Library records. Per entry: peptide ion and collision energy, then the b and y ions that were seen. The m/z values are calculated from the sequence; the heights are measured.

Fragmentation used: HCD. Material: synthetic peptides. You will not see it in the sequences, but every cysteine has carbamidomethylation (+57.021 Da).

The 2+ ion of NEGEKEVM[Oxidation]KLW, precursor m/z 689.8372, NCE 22
[318.181,13] [y2] [531.250,13] [b9^2] [568.294,13] [y9^2] [587.792,100] [b10^2] [1061.493,7] [b9]

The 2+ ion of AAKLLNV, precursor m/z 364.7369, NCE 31
[118.086,60] [y1] [143.081,32] [b2] [232.129,21] [y2] [271.176,27] [b3] [345.213,6] [y3]
[384.261,100] [b4] [458.297,3] [y4] [497.345,55] [b5] [586.392,27] [y5] [611.388,13] [b6]
[657.429,9] [y6]

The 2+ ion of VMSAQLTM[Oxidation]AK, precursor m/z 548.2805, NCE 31
[147.113,4] [y1] [218.150,3] [y2] [231.116,29] [b2] [318.148,8] [b3] [354.191,4] [y6^2]
[365.185,8] [y3] [466.233,21] [y4] [498.746,4] [y9^2] [517.244,1] [b5] [579.317,24] [y5]
[707.376,19] [y6] [778.413,21] [y7] [865.445,100] [y8] [996.485,14] [y9]

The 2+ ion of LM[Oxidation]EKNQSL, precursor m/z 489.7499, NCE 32
[132.102,65] [y1] [219.134,79] [y2] [261.127,63] [b2] [316.657,5] [b5^2] [347.193,7] [y3]
[359.690,5] [y6^2] [380.687,9] [b6^2] [390.169,24] [b3] [424.203,25] [b7^2] [433.208,9] [y7^2]
[461.235,12] [y4] [518.264,11] [b4] [589.330,35] [y5] [632.307,22] [b5] [718.373,100] [y6]
[760.366,27] [b6] [847.398,21] [b7] [865.408,60] [y7]

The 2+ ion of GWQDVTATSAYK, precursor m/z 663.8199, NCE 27
[147.113,7] [y1] [244.108,70] [b2] [310.176,10] [y2] [371.193,2] [y7^2] [372.167,16] [b3]
[381.213,6] [y3] [468.245,15] [y4] [487.194,18] [b4] [542.269,20] [y10^2] [569.293,20] [y5]
[586.262,10] [b5] [635.309,4] [y11^2] [640.330,31] [y6] [687.310,4] [b6] [741.378,100] [y7]
[840.446,33] [y8] [859.394,1] [b8] [955.473,89] [y9] [1083.532,51] [y10] [1180.527,1] [b11]

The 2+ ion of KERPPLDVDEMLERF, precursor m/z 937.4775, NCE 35
[166.086,12] [y1] [322.187,31] [y2] [414.246,100] [b3] [451.230,8] [y3] [525.783,12] [b9^2]
[564.314,4] [y4] [590.304,15] [b10^2] [655.824,12] [b11^2] [682.332,8] [y11^2] [695.354,19] [y5]
[712.366,4] [b12^2] [721.436,4] [b6] [730.858,23] [y12^2] [776.887,8] [b13^2] [808.909,23] [y13^2]
[824.397,65] [y6] [836.462,73] [b7] [854.938,15] [b14^2] [873.430,8] [y14^2] [935.531,8] [b8]
[939.424,8] [y7] [1038.492,50] [y8] [1050.558,46] [b9] [1153.519,8] [y9] [1179.600,12] [b10]
[1310.641,4] [b11] [1363.656,8] [y11] [1460.709,23] [y12]

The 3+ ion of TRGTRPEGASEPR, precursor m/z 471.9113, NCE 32
[158.092,5] [b3^2] [175.119,20] [y1] [272.172,78] [y2] [286.667,18] [b5^2] [399.714,8] [b7^2]
[421.704,9] [y8^2] [488.246,8] [y4] [499.754,8] [y9^2] [507.260,11] [b10^2] [571.781,100] [b11^2]
[578.789,45] [y11^2] [616.305,21] [y6] [620.307,7] [b12^2] [745.348,5] [y7] [842.400,16] [y8]

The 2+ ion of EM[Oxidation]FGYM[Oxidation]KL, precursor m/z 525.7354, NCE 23
[132.102,14] [y1] [260.197,35] [y2] [277.085,27] [b2] [387.696,27] [y6^2] [407.232,35] [y3]
[424.154,4] [b3] [460.188,5] [b7^2] [461.214,9] [y7^2] [570.296,22] [y4] [627.317,70] [y5]
[644.238,1] [b5] [774.385,100] [y6] [791.274,5] [b6] [919.369,3] [b7]

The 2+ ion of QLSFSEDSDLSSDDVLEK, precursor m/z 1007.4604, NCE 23
[147.113,20] [y1] [242.150,60] [b2] [276.155,20] [y2] [389.239,40] [y3] [805.394,60] [y7]
[886.889,40] [y16^2] [892.426,100] [y8] [1005.510,40] [y9] [1207.569,40] [y11] [1322.596,40] [y12]
[1451.638,20] [y13] [1538.670,40] [y14]

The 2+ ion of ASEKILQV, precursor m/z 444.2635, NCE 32
[118.086,79] [y1] [159.076,42] [b2] [246.145,17] [y2] [265.153,2] [b5^2] [288.119,7] [b3]
[321.695,5] [b6^2] [359.229,4] [y3] [416.214,34] [b4] [472.313,2] [y4] [529.298,100] [b5]
[600.408,13] [y5] [642.382,75] [b6] [729.451,20] [y6] [770.441,18] [b7] [816.483,14] [y7]